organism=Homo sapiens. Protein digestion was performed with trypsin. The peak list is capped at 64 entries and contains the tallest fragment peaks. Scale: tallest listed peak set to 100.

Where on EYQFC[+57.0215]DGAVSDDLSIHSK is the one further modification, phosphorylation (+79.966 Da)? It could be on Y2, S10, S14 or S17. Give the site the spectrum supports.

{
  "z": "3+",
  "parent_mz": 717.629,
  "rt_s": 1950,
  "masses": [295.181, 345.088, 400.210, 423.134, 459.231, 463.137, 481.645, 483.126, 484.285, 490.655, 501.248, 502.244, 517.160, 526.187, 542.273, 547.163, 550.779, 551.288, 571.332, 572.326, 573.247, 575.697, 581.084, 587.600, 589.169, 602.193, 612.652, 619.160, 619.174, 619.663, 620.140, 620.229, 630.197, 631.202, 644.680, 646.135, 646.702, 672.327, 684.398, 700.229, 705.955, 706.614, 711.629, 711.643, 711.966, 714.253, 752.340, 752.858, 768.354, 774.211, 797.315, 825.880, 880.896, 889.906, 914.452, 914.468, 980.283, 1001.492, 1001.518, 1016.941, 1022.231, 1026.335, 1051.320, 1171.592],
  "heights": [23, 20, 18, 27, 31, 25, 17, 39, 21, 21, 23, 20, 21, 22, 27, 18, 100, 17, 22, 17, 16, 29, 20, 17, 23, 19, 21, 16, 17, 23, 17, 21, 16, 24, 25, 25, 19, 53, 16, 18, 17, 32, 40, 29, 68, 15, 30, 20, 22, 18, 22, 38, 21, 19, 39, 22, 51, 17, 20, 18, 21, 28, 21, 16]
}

site: Y2 | peptide: EY[+79.9663]QFC[+57.0215]DGAVSDDLSIHSK. y10++ at 550.779, y13++ at 672.327 and b7 at 980.283 can be explained by Y2 but not by S10. The site that agrees with y10++ at 550.779, y13++ at 672.327 and b7 at 980.283 is Y2 and not S14. Evidence: y10++ at 550.779, y13++ at 672.327 and b7 at 980.283. Fits Y2. Does not fit S17.

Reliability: very strong, 99%
Fragment assignments: {"y10++": 550.78, "precursor-NH3+++": 711.97, "y13++": 672.33, "b7": 980.28, "precursor-H2O+++": 711.63, "y8": 914.45, "b3-H2O": 483.13, "y15++": 825.88, "y14++": 752.34, "int. FC[+57.0215]D": 423.13, "y10-NH3++": 542.27, "y9++": 501.25, "y4": 484.29, "y16-H2O++": 880.90, "b8": 1051.32, "a2": 345.09, "y16++": 889.91, "y9": 1001.49, "b4-H2O": 630.20, "y6": 684.40, "y11": 1171.59}